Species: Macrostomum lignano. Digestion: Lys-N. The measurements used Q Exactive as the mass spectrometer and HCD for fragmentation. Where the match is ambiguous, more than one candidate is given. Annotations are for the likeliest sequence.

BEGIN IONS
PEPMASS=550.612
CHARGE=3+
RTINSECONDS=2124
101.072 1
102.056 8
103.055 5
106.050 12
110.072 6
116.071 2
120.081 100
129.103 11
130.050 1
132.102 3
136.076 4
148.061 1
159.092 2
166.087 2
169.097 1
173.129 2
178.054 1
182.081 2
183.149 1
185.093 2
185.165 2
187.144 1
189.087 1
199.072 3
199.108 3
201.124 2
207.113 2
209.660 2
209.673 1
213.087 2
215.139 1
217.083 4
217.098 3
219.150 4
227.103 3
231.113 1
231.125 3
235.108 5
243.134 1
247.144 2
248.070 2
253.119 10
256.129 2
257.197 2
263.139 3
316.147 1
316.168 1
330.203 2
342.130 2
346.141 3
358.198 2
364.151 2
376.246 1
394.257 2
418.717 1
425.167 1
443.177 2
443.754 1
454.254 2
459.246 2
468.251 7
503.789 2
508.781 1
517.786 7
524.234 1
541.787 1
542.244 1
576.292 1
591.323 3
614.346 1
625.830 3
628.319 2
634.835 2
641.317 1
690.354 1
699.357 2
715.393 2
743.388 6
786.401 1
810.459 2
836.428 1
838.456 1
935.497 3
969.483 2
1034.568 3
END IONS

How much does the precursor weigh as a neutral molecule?
Mass (neutral) 1648.814 Da, computed as (m/z − 1.00728) × 3.

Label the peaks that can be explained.
mz,ion
106.050,y1 +S
253.119,y2 +F
257.197,b2 +KK
129.103,b2++
394.257,b3 +H
836.428,b7
418.717,b7++
935.497,b8 +V
468.251,b8++
1034.568,b9 +V
517.786,b9++
591.323,b10++ +F
634.835,b11++ +S
699.357,b12++ +E
235.108,y2-H2O
364.151,y3-H2O
376.246,b3-H2O
459.246,b8-H2O++
508.781,b9-H2O++
625.830,b11-H2O++
690.354,b12-H2O++
173.129,int. TV-CO
185.093,int. PD-CO
189.087,int. SE-CO
199.072,int. SE-H2O
201.124,int. TV
213.087,int. PD
217.083,int. SE
219.150,int. VF-CO
247.144,int. VF
342.130,int. PDE
443.177,int. PDET
542.244,int. PDETV
641.317,int. PDETVV
102.056,immonium E
110.072,immonium H
120.081,immonium F

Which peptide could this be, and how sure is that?
#1 KKHPDETVVFSEFS (high, 99%)

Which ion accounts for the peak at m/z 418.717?
The peak at m/z 418.717 is the ion b7++, which here means the first 7 residues (KKHPDET), charge 2+.

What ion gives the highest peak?
The ion immonium F gives the peak at m/z 120.081; it corresponds to the immonium ion of phenylalanine.

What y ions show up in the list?
y1 and y2.